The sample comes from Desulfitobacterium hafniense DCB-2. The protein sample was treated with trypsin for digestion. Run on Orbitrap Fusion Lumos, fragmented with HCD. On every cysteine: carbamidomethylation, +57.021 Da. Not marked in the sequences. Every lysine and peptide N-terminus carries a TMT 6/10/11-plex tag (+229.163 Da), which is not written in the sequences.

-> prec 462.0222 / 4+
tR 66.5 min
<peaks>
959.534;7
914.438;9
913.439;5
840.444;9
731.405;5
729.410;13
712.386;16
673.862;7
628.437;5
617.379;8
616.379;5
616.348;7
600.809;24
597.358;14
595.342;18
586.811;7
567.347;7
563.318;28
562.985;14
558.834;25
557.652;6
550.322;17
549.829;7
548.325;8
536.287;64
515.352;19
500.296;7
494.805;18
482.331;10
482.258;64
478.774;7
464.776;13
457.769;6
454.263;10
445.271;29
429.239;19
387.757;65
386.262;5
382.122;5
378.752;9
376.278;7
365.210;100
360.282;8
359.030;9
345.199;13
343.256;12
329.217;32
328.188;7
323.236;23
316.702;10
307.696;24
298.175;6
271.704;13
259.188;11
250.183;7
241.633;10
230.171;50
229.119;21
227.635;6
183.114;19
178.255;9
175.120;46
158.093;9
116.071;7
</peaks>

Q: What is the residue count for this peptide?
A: Number of residues: 11.

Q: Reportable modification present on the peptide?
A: No, none.

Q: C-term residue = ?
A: R, that is, arginine.

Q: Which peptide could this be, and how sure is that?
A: LRDDQVDELKR (99%)

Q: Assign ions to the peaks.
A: 158.093 (y1-NH3) | 175.120 (y1) | 230.171 (whole tag) | 250.183 (b2++) | 307.696 (b3++) | 323.236 (y3++) | 343.256 (b1) | 365.210 (b4++) | 378.752 (y4-H2O++) | 387.757 (y4++) | 429.239 (b5++) | 445.271 (y5++) | 457.769 (p-NH3++++) | 478.774 (b6++) | 482.331 (b2-NH3) | 494.805 (y6++) | 515.352 (y2-NH3) | 536.287 (b7++) | 549.829 (y7-H2O++) | 550.322 (y7-NH3++) | 557.652 (b10+++) | 558.834 (y7++) | 597.358 (b3-NH3) | 600.809 (b8++) | 616.348 (y8++) | 628.437 (y3-NH3) | 673.862 (y9++) | 712.386 (b4-NH3) | 729.410 (b4) | 840.444 (b5-NH3)

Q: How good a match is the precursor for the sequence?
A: Theory gives m/z 462.0203; the error is then +4.1 ppm.

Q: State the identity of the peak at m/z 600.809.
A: What appears at m/z 600.809 is b8++, namely the first 8 residues (LRDDQVDE), charge 2+.